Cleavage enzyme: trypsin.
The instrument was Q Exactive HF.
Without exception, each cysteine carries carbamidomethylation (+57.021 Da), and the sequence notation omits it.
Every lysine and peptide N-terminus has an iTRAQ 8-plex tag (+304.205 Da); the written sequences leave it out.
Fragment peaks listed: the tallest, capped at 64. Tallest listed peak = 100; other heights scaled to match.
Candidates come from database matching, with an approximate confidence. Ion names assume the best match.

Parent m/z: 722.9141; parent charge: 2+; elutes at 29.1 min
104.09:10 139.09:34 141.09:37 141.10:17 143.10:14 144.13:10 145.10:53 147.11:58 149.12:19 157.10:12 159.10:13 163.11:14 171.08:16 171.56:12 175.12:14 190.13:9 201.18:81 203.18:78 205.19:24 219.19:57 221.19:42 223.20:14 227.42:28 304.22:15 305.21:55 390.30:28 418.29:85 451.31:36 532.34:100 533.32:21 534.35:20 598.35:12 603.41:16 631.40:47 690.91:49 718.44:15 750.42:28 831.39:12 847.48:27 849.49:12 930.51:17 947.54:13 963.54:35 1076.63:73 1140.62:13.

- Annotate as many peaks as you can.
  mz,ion
451.31,y1
598.35,y2
418.29,b1
532.34,b2
631.40,b3
718.44,b4
847.48,b5
534.35,y2-CH4SO
750.42,y4-CH4SO
849.49,y5-CH4SO
930.51,b6-CH4SO
390.30,a1
603.41,a3
690.91,precursor-CH4SO++
305.21,intact tag

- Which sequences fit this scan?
  INVSEM(ox)K
Confidence: 99%